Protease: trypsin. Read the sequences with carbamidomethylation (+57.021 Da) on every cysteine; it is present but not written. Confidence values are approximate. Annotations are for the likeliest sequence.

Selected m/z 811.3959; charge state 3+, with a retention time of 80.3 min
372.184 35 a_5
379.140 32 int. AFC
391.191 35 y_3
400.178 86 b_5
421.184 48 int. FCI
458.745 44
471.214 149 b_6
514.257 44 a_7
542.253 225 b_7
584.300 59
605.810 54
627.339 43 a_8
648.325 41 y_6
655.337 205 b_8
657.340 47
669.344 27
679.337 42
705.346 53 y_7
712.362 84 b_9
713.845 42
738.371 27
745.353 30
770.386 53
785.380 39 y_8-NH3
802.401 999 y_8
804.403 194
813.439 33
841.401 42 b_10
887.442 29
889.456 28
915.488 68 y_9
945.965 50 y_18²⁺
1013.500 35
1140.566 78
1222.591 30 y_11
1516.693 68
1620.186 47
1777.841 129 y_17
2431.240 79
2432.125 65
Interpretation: AADAAAAIGEGLQAFCIPGSVADTR
Estimated probability: 0.99
Not ruled out: none close
PTMs: only the fixed ones
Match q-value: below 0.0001